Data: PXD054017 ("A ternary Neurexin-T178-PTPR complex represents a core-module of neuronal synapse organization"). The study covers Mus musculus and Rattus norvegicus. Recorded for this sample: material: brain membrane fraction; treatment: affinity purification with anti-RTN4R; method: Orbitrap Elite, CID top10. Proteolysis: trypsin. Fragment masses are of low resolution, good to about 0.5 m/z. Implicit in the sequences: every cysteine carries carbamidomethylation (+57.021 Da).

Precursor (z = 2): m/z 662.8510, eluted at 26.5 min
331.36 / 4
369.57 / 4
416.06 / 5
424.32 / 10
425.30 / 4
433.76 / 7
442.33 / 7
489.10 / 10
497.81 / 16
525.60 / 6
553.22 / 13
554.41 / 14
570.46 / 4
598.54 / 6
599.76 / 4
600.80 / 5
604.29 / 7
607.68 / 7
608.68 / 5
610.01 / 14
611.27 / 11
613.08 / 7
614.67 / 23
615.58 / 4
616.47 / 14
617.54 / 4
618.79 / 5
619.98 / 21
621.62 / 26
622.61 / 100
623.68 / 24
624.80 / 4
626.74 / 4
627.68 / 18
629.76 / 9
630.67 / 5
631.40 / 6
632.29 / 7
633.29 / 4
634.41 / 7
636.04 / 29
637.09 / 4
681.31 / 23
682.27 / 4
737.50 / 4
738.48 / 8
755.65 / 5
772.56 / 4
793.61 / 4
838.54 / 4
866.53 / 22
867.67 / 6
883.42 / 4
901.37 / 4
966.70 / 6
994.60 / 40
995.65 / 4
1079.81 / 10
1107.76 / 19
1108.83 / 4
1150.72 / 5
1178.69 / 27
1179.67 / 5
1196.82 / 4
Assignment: [Gln->pyro-Glu]-QVGREQGQQLAK
Chance of being right: 99%
Modifications: cyclisation to pyroglutamate on the N-terminus; Chemical formula: C55H93N19O19; Calculated mass: 1323.6895 Da; Intensity explained: 34%; Cleavages seen: 8 of 11; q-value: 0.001; Stretches of unproven order: Q1-R4
Fragment assignments:
m/z 331.36: y3
m/z 772.56: y7
m/z 424.32: b4
m/z 553.22: b5
m/z 681.31: b6
m/z 738.48: b7
m/z 866.53: b8
m/z 994.60: b9
m/z 497.81: b9^2
m/z 1107.76: b10
m/z 554.41: b10^2
m/z 1178.69: b11
m/z 570.46: y5-NH3
m/z 1196.82: y11-NH3
m/z 838.54: a8
m/z 1150.72: a11
m/z 682.27: b6+i
m/z 867.67: b8+i
m/z 995.65: b9+i
m/z 1108.83: b10+i
m/z 1179.67: b11+i